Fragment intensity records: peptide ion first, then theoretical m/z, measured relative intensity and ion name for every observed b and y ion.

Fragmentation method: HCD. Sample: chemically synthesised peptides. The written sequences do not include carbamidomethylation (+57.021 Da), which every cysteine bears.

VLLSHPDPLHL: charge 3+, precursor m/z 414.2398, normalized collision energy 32
132.102	4	y1
213.160	20	b2
269.161	97	y2
346.192	11	y6^2
414.722	29	y7^2
458.238	20	y8^2
479.298	62	y4
514.780	21	y9^2
571.322	9	y10^2
594.325	10	y5
691.377	100	y6
915.468	6	y8

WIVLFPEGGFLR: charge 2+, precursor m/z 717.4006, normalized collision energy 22
175.119	1	y1
300.171	54	b2
388.208	2	y7^2
399.239	44	b3
461.743	4	y8^2
512.323	25	b4
549.314	3	y5
567.819	7	y10^2
659.392	30	b5
678.357	2	y6
775.410	100	y7
922.478	49	y8
1035.562	32	y9
1134.631	42	y10
1247.715	1	y11

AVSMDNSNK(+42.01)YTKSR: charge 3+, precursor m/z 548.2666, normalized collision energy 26
171.113	9	b2
258.145	2	b3
262.151	1	y2
491.294	1	y4
513.272	2	y8^2
570.294	7	y9^2
627.807	20	y10^2
654.357	1	y5
693.328	11	y11^2
736.844	100	y12^2
786.378	2	y13^2

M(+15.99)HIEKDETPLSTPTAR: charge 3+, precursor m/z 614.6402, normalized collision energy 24
175.119	1	y1
222.632	3	y4^2
273.156	2	y5^2
285.102	13	b2
385.679	2	b6^2
398.186	8	b3
421.740	100	y8^2
444.257	33	y4
450.200	5	b7^2
472.264	8	y9^2
500.724	38	b8^2
527.228	8	b4
545.304	20	y5
549.250	20	b9^2
605.792	33	b10^2
632.336	71	y6
649.308	10	b11^2
658.346	2	y12^2
699.832	7	b12^2
722.868	7	y13^2
745.420	17	y7
770.350	2	b6
779.410	15	y14^2
842.473	54	y8
847.939	2	y15^2
899.393	6	b7
943.521	2	y9
1000.440	32	b8

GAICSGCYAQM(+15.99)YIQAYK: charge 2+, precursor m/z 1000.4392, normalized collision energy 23
147.113	30	y1
310.176	40	y2
381.213	50	y3
402.181	20	b4
489.213	20	b5
509.272	60	y4
622.356	20	y5
706.265	20	b7
785.419	30	y6
869.328	20	b8
879.868	100	y14^2
932.455	20	y7
936.410	40	y15^2
940.365	20	b9
1060.513	40	y8
1068.424	20	b10
1131.550	40	y9
1294.614	30	y10
1491.607	20	b13

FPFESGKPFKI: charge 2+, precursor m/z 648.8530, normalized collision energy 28
132.102	9	y1
245.128	42	b2
260.197	20	y2
392.197	8	b3
504.318	27	y4
519.258	7	b9^2
521.239	14	b4
526.792	13	y9^2
575.319	100	y10^2
583.306	41	b10^2
776.466	29	y7
890.441	8	b8
905.509	37	y8
1037.509	14	b9
1052.578	59	y9
1149.630	8	y10

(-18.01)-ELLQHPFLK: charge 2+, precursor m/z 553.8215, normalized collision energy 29
147.113	43	y1
225.123	4	b2
260.197	21	y2
321.192	2	y5^2
338.207	20	b3
385.221	7	y6^2
407.265	14	y3
441.763	20	y7^2
466.266	6	b4
498.305	2	y8^2
504.318	100	y4
603.325	43	b5
641.377	47	y5
700.378	2	b6
769.436	15	y6
847.446	21	b7
882.520	4	y7
960.530	22	b8

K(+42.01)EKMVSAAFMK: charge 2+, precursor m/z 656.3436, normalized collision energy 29
147.113	72	y1
278.153	100	y2
300.155	70	b2
373.199	14	b6^2
408.718	5	b7^2
425.222	46	y3
428.250	17	b3
444.236	48	b8^2
496.259	16	y4
506.770	39	y9^2
517.771	19	b9^2
559.291	34	b4
567.296	20	y5
571.291	4	y10^2
654.328	48	y6
658.359	27	b5
745.391	11	b6
753.396	62	y7
816.428	20	b7
884.437	99	y8
887.466	77	b8
1012.532	98	y9
1034.534	76	b9
1141.574	25	y10
1165.574	43	b10

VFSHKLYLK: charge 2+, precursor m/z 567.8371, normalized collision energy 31
147.113	67	y1
247.144	33	b2
260.197	25	y2
334.176	3	b3
401.253	26	y6^2
423.260	17	y3
444.769	65	y7^2
471.235	5	b4
518.303	84	y8^2
536.344	19	y4
599.330	12	b5
664.439	37	y5
712.414	19	b6
801.498	27	y6
875.477	26	b7
888.530	100	y7
988.561	25	b8
1035.599	17	y8

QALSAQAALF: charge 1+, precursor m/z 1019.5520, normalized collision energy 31
166.086	12	y1
200.103	100	b2
279.170	14	y2
313.187	83	b3
400.219	33	b4
471.256	95	b5
599.315	30	b6
670.352	61	b7
741.389	58	b8

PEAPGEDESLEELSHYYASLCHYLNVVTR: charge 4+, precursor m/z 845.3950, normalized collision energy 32
175.119	8	y1
227.103	100	b2
276.167	4	y2
298.140	70	b3
375.235	7	y3
395.193	2	b4
474.303	5	y4
501.280	14	y8^2
581.295	8	y9^2
588.346	21	y5
632.646	5	y15^3
637.837	3	y10^2
661.656	4	y16^3
681.353	9	y11^2
696.284	3	b7
699.351	1	y17^3
701.430	35	y6
716.872	8	y12^2
742.365	3	y18^3
785.379	3	y19^3
798.404	16	y13^2
810.855	1	b15^2
823.074	2	y20^3
825.326	5	b8
852.085	4	y21^3
864.494	37	y7
879.935	19	y14^2
892.386	2	b16^2
893.383	1	b23^3
895.099	5	y22^3
912.358	3	b9
933.441	4	y23^3
948.465	15	y15^2
976.455	3	y24^3
991.981	22	y16^2
995.463	10	y25^3
1001.553	21	y8
1025.442	3	b10
1027.813	54	y26^3
1048.523	15	y17^2
1051.493	14	y27^3
1052.953	1	b19^2
1094.507	2	y28^3
1109.495	5	b20^2
1113.044	10	y18^2
1154.485	3	b11
1161.583	19	y9
1177.565	18	y19^2
1234.107	7	y20^2
1274.667	7	y10
1277.623	13	y21^2
1283.527	3	b12
1361.699	12	y11
1399.658	6	y23^2
1432.737	10	y12
1464.179	1	y24^2
1492.690	6	y25^2
1541.217	1	y26^2
1595.800	11	y13
1758.863	5	y14

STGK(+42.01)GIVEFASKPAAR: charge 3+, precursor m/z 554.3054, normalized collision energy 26
175.119	1	y1
189.087	13	b2
315.190	1	y6^2
350.709	1	y7^2
414.246	13	y4
416.214	5	b4
424.243	8	y8^2
488.764	7	y9^2
538.298	23	y10^2
586.320	1	b6
594.840	9	y11^2
623.351	100	y12^2
629.373	8	y6
700.410	6	y7
708.404	15	y13^2
736.915	80	y14^2
787.438	2	y15^2
814.430	1	b8
847.478	6	y8
976.521	7	y9
1075.589	4	y10
1245.695	2	y12